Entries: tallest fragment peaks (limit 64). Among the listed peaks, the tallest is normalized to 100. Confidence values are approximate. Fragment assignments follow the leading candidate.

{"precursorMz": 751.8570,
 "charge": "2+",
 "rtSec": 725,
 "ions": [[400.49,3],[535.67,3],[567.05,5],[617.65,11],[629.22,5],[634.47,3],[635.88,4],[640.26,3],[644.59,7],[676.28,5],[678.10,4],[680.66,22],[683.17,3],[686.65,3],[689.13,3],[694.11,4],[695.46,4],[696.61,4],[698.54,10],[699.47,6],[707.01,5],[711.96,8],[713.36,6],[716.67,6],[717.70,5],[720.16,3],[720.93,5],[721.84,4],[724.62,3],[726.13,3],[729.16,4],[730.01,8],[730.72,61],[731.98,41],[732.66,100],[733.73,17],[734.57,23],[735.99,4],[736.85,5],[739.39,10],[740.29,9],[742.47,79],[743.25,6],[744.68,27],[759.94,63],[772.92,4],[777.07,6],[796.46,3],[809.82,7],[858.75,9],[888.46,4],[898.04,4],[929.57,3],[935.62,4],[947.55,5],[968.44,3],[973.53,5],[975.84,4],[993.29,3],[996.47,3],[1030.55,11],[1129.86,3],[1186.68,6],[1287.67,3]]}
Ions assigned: 400.49 (y3), 730.72 (y6), 858.75 (y7), 973.53 (y8), 1030.55 (y9), 1186.68 (y11), 1287.67 (y12), 713.36 (y6-NH3), 947.55 (a10), 742.47 (parent-H2O²⁺)
Leading candidate: SQTGVGDQTTQNTR[Label:13C(6)15N(4)] (high, 99%)
Modified residues: a heavy SILAC label on R14
Elemental formula: C51[13C]6H97N17[15N]4O26
Calculated mass: 1501.6996 Da
Bond coverage: 7 of 13
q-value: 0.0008
Measured neutral mass: 1501.699 Da

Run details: The biological source of the sample is Mus musculus. Experimental condition: strain: MIN6; material: cell lysate; treatment: RNA pull-down; bait: Pax6os1 (heavy) mixed with Slc16a1 3' UTR control (light). Protease: trypsin. Spectra were recorded on Orbitrap Fusion using CID fragmentation. Fragment m/z values are accurate only to about 0.5.